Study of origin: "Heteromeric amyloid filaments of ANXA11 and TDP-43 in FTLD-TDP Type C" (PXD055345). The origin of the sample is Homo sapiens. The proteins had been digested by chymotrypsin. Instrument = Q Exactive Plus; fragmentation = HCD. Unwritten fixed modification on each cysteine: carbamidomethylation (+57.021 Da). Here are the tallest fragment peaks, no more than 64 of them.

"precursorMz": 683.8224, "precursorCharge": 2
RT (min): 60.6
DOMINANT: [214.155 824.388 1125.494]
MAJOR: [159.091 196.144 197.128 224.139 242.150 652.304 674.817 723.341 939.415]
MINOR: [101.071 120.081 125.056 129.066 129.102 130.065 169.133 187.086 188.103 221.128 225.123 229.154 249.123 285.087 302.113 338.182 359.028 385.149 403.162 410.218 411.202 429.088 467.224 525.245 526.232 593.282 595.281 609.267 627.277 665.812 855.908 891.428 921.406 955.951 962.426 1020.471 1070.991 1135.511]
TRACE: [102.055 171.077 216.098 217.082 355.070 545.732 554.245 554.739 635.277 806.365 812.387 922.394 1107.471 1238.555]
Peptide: QIWDTAGQERY, near certain
Mods: none
Formula: C60H87N17O20
Calculated monoisotopic mass: 1365.6313 Da
Backbone bonds with an ion: 9 of 10
Measured neutral mass: 1365.630 Da
Order not fixed by the main ion series: Q1-I2
Peak identities:
101.071  a_1
102.055  E immonium
129.066  int(AG)
159.091  W immonium
214.155  a_2
217.082  int(DT)
224.139  b_2-H2O
225.123  b_2-NH3
242.150  b_2
302.113  int(WD)
338.182  y_2
385.149  int(WDT-H2O)
403.162  int(WDT)
410.218  b_3-H2O
411.202  b_3-NH3
467.224  y_3
525.245  b_4-H2O
526.232  b_4-NH3
554.245  y_9-H2O++
554.739  y_9-NH3++
593.282  b_10++
595.281  y_4
627.277  b_5-NH3
635.277  y_5-NH3
652.304  y_5
674.817  precursor-H2O++
723.341  y_6
824.388  y_7
921.406  y_8-H2O
922.394  y_8-NH3
939.415  y_8
1125.494  y_9